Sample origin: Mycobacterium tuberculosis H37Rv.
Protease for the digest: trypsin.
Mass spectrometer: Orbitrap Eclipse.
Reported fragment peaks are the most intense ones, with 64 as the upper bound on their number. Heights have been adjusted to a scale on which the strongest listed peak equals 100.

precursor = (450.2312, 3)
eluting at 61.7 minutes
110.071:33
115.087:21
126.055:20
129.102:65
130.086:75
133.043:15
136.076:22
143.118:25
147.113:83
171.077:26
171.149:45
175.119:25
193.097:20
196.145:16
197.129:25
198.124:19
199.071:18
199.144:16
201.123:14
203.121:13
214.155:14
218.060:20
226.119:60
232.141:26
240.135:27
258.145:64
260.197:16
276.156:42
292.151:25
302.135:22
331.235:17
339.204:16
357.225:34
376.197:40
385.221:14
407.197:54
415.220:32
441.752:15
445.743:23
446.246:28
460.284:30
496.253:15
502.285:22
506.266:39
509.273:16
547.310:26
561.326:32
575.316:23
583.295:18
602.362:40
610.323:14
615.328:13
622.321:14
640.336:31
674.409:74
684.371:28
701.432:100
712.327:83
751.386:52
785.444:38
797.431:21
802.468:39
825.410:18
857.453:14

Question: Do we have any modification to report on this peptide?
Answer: No reportable modification.

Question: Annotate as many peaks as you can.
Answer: [(129.102, "y1-H2O"), (130.086, "y1-NH3"), (147.113, "y1"), (199.071, "b2-H2O"), (258.145, "y2-H2O"), (276.156, "y2"), (385.221, "int. IRD"), (407.197, "y3"), (445.743, "y7++"), (502.285, "y8++"), (506.266, "y4"), (610.323, "y10++"), (712.327, "b6-H2O"), (825.410, "b7-H2O")]

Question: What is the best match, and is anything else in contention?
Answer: ESEIRDIVMEK, near certain, 99%

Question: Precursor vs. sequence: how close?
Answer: Calc. m/z 450.2307, error +1.0 ppm.

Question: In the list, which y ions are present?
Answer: y1, y2, y3, y4, y7, y8 and y10.